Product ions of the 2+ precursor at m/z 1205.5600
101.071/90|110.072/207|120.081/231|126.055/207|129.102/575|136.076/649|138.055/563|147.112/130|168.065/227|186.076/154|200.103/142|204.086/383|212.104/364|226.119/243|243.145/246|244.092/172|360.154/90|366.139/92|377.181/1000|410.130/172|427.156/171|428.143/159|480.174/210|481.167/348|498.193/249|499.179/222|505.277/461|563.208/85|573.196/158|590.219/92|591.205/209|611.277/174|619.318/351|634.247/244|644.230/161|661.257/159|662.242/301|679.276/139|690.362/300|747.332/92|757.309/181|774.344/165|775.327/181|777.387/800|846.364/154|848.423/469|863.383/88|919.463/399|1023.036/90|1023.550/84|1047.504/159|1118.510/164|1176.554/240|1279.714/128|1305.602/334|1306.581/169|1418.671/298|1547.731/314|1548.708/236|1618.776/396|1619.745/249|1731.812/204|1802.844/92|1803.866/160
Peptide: YSNDGAALAELEEQAASANKPNF
Confidence: 0.99
Mods: none
Elemental formula: C103H156N28O39
Explained intensity: 58%
Bonds covered: 15 of 22
Source protein: A-kinase anchor protein 4 (AKAP4, Q5JQC9)
Position in protein: 714-736
Protein's organism: Homo sapiens
Assignments: y3 at 377.181, y7 at 777.387, imm. Y at 136.076, y8 at 848.423, y4 at 505.277, y9 at 919.463, y15 at 1618.776, PN internal at 212.104, y5 at 619.318, y12 at 1305.602, y14 at 1547.731, b7-17 at 662.242, y6 at 690.362, y13 at 1418.671, NK internal at 243.145, y11 at 1176.554, imm. F at 120.081, b4 at 480.174, b6-17 at 591.205, b8-17 at 775.327, DGA internal at 244.092, b8-18 at 774.344, y10 at 1047.504, b7-18 at 661.257, b9-17 at 846.364, QA internal at 200.103, b7 at 679.276, b6-18 at 590.219, imm. Q at 101.071, y3-17 at 360.154, b9 at 863.383

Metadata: The origin of the sample is Homo sapiens. Ejaculated human spermatozoa proteins fractionated and trypsin-digested; shotgun LC-MS/MS on Q Exactive instruments, with targeted LC-SRM and immunohistochemistry validation. The sample: material: ejaculated spermatozoa. The technique used to fragment the peptides was HCD.